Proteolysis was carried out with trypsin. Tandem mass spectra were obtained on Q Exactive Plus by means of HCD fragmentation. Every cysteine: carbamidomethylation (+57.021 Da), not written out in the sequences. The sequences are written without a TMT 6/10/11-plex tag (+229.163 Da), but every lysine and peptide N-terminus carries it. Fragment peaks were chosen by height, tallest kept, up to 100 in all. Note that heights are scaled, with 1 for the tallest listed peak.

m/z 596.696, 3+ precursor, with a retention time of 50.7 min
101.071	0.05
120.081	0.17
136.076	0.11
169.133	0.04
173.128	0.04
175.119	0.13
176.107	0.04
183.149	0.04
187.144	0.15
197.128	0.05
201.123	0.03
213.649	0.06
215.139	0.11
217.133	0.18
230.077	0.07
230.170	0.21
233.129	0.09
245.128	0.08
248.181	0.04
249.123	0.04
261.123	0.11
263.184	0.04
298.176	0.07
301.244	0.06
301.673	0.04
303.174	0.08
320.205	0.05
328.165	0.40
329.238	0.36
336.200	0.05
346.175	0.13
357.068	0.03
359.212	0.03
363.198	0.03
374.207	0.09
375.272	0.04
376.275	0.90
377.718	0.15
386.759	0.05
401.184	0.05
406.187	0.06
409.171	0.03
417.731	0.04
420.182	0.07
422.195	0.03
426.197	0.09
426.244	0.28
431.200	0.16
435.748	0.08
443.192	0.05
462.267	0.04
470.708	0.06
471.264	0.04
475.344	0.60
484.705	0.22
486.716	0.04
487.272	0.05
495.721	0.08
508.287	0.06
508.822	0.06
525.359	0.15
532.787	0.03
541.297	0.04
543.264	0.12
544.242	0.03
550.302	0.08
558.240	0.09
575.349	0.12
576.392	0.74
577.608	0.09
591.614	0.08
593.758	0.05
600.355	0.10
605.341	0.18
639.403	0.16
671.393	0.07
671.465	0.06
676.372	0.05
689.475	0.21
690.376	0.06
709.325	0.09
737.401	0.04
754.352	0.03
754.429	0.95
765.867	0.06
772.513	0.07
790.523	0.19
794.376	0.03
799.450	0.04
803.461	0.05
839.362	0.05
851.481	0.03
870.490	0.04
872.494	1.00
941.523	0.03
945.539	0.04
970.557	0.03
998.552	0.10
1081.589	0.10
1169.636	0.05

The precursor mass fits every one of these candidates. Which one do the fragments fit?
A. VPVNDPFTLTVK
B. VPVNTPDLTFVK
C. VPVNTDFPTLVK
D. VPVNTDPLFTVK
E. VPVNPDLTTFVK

Choice A, VPVNDPFTLTVK. Matched b and y ion counts: 11 for A, 6 for B, 7 for C, 7 for D and 7 for E.

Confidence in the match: almost certain
Peaks accounted for: 376.275 = y1, 475.344 = y2, 576.392 = y3, 689.475 = y4, 790.523 = y5, 329.238 = b1, 525.359 = b3, 639.403 = b4, 754.429 = b5, 851.481 = b6, 998.552 = b7, 671.465 = y4-H2O, 772.513 = y5-H2O, 386.759 = y5-H2O++, 508.822 = y7-H2O++, 737.401 = b5-NH3, 1081.589 = b8-H2O, 301.244 = a1, 970.557 = a7, 169.133 = int(PV-CO), 173.128 = int(TV-CO), 187.144 = int(TL-CO), 197.128 = int(PV), 201.123 = int(TV), 215.139 = int(TL), 217.133 = int(PF-CO), 230.077 = int(ND), 245.128 = int(PF), 249.123 = int(FT), 328.165 = int(PFT-H2O), 346.175 = int(PFT), 426.197 = int(PVND), 120.081 = Imm-F, 230.170 = intact tag